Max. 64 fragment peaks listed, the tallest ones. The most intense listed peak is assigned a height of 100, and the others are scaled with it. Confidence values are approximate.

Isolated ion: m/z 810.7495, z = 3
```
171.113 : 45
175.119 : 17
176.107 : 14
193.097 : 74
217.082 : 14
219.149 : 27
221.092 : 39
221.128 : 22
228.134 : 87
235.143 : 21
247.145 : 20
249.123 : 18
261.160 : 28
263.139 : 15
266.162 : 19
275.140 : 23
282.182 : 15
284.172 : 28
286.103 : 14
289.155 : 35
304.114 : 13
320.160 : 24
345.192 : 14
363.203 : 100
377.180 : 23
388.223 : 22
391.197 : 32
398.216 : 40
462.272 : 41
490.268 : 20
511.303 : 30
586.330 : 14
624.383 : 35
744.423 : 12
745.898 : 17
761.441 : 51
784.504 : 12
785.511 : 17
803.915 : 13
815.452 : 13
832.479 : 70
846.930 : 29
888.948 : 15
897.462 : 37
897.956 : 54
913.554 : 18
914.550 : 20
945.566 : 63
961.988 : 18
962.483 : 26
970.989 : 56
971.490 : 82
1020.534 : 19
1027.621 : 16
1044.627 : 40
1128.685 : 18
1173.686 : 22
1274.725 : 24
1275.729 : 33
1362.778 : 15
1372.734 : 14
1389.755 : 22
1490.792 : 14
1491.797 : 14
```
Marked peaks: 284.172 [y2 +HK] | 398.216 [y3 +N] | 511.303 [y4 +L] | 624.383 [y5 +L] | 761.441 [y6 +H] | 832.479 [y7 +A] | 945.566 [y8 +I] | 1044.627 [y9 +V] | 1173.686 [y10 +E] | 1274.725 [y11 +T] | 1389.755 [y12 +D] | 1490.792 [y13 +T] | 745.898 [y13++] | 846.930 [y15++ +SD] | 897.462 [y16++ +T] | 970.989 [y17++ +F] | 1020.534 [y18++ +V] | 171.113 [b2 +GL] | 228.134 [b3 +G] | 391.197 [b4 +Y] | 490.268 [b5 +V] | 266.162 [y2-H2O] | 744.423 [y6-NH3] | 815.452 [y7-NH3] | 1027.621 [y9-NH3] | 1372.734 [y12-NH3] | 888.948 [y16-NH3++] | 961.988 [y17-H2O++] | 962.483 [y17-NH3++] | 363.203 [a4] | 462.272 [a5] | 193.097 [internal GY-CO] | 217.082 [internal DT] | 219.149 [internal VF-CO] | 221.092 [internal GY] | 221.128 [internal FT-CO] | 235.143 [internal YV-CO] | 247.145 [internal VF] | 249.123 [internal FT] | 263.139 [internal YV] | 286.103 [internal TSD-H2O] | 304.114 [internal TSD] | 320.160 [internal GYV] | 897.956 [y16++ isotope] | 971.490 [y17++ isotope] | 1275.729 [y11 isotope] | 1491.797 [y13 isotope]
Putative peptide: GLGYVFTSDTDTEVIAHLLNHK
Reliability: 99%
PTMs: none
Chemical formula: C109H168N28O35
Neutral mass: 2429.227 Da

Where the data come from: Digestion enzyme: trypsin. Spectra from Q Exactive.